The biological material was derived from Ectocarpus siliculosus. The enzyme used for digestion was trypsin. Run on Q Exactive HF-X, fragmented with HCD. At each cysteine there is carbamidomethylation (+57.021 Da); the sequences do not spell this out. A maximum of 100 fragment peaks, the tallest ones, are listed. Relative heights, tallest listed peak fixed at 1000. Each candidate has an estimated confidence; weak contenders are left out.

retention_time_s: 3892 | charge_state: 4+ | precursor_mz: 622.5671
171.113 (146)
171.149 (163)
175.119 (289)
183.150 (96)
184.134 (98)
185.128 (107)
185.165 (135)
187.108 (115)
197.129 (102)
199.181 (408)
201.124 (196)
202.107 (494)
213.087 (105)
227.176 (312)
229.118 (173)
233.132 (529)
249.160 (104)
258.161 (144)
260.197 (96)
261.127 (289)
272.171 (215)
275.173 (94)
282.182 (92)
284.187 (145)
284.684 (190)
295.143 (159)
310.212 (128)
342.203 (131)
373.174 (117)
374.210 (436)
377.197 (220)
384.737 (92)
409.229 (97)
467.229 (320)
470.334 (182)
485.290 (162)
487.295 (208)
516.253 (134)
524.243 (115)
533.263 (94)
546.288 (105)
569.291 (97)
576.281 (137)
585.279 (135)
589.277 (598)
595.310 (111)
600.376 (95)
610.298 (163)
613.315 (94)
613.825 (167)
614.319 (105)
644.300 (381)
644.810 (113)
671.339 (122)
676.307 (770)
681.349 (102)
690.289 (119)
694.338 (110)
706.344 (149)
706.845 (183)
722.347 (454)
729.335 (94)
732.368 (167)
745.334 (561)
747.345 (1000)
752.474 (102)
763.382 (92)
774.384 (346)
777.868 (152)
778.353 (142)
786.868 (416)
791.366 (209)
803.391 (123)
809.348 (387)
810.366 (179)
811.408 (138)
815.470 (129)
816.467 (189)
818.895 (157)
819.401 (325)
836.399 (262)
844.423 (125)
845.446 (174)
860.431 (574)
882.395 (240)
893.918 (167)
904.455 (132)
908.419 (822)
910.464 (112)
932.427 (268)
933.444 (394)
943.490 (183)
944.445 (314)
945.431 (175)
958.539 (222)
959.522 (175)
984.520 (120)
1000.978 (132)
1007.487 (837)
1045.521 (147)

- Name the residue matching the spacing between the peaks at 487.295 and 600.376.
  The residue mass of leucine or isoleucine (L/I) is 113.084, which matches the gap of 113.081.

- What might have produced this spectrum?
  M(+15.99)LILLTDVEGVYNKHPDEEGAK - near certain, 99%

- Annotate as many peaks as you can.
  197.129 = b2-64, 201.124 = y2-17, 233.132 = a2, 261.127 = b2, 275.173 = y3, 310.212 = b3-64, 373.174 = y7(2+), 374.210 = b3, 487.295 = b4, 533.263 = y5, 600.376 = b5, 644.300 = y11(2+), 722.347 = y13(2+), 745.334 = y7, 777.868 = y14-18(2+), 778.353 = y14-17(2+), 786.868 = y14(2+), 816.467 = b7, 836.399 = y15(2+), 882.395 = y8, 893.918 = y16(2+), 944.445 = y17(2+), 1000.978 = y18(2+)
Further peaks fit a co-eluting peptide: KGVM(+15.99)DFDVVIASPDAMR, charge 3, m/z 622.97; its peaks: 175.119 = y1, 377.197 = y3, 589.277 = y5, 676.307 = y6, 747.345 = y7, 809.348 = b7, 860.431 = y8, 908.419 = b8, 1007.487 = b9